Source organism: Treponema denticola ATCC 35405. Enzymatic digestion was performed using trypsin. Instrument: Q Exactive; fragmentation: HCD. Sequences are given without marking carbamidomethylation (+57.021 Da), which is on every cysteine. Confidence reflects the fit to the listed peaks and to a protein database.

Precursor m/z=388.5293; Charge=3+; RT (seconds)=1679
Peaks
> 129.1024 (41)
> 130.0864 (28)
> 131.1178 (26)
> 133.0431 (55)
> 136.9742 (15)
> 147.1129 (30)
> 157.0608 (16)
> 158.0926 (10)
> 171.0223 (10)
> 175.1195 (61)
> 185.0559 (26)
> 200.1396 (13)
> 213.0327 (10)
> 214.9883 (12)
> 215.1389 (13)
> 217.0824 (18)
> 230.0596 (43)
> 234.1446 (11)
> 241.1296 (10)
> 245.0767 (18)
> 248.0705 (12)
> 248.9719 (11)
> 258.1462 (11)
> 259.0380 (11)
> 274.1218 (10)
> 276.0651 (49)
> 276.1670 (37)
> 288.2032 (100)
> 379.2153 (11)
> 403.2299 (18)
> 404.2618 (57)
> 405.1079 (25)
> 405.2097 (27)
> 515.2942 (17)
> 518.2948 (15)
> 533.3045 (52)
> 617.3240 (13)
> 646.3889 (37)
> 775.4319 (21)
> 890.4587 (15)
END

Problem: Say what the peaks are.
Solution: 147.11 is y1 +K, 404.26 is y3 +TR, 533.30 is y4 +E, 646.39 is y5 +L, 775.43 is y6 +E, 890.46 is y7 +D, 274.12 is b2 +LC, 129.10 is y1-H2O, 130.09 is y1-NH3, 515.29 is y4-H2O, 379.22 is y6-H2O++, 405.11 is CDE internal, 133.04 is immonium C(cam)

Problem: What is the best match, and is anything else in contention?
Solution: LCDELETRK
Confidence: secure, 99%